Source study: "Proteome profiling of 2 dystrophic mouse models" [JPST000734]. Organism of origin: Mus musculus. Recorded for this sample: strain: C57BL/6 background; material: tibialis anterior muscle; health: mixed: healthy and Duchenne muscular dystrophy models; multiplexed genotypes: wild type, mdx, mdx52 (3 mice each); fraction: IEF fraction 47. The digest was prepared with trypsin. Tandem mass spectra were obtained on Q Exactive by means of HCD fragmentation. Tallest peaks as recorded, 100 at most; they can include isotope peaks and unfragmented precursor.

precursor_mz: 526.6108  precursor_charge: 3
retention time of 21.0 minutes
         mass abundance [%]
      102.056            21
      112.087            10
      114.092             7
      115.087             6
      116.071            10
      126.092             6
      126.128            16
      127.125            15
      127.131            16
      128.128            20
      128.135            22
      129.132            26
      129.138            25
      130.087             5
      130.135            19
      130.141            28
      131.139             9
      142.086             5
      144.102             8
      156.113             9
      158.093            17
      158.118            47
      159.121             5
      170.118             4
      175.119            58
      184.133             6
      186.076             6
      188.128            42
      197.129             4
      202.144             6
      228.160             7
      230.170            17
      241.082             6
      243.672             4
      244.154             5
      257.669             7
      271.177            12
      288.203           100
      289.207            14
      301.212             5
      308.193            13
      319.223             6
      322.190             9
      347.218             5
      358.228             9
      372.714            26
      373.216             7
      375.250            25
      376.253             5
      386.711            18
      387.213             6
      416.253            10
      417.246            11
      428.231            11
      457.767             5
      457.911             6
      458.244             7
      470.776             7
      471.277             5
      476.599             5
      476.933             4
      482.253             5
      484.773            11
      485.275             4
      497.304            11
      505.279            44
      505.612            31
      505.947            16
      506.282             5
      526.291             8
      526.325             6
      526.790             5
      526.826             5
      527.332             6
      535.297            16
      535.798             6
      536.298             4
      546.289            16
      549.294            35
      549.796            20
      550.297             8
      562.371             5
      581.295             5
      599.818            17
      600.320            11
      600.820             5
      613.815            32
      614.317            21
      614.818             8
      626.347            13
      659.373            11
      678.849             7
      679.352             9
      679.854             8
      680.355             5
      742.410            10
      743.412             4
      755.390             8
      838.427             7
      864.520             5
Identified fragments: imm E at 102.056, imm R-NH3 at 112.087, reporter ion at 126.128, reporter ion at 127.125, reporter ion at 127.131, reporter ion at 128.128, reporter ion at 128.135, reporter ion at 129.132, reporter ion at 129.138, reporter ion at 130.135, reporter ion at 130.141, reporter ion at 131.139, y1-NH3 at 158.093, y1 at 175.119, cleaved tag at 230.170, b2++ at 257.669, y2-NH3 at 271.177, y2 at 288.203, y2 isotope at 289.207, b3++ at 322.190, b1 at 358.228, b4++ at 386.711, b4++ isotope at 387.213, y3 at 417.246, b2-NH3 at 497.304, precursor-CH4SO+++ at 505.279, precursor-CH4SO+++ isotope at 505.612, precursor-CH4SO+++ 2nd isotope at 505.947, precursor-CH4SO+++ 3rd isotope at 506.282, y4 at 546.289, b7++ at 581.295, b3-NH3 at 626.347, y5 at 659.373, y6-CH4SO at 742.410, y6-CH4SO isotope at 743.412, b4-NH3 at 755.390
Candidate: [+229.1629]-QREEM[+15.9949]LEEIR
Confidence: very strong, 99%
Alternative assignments: none in contention
Calculated mass: 1576.8082 Da
Share of listed intensity explained: 52%
Bond coverage: 9 of 9
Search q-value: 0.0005
Residues the ladder does not order: none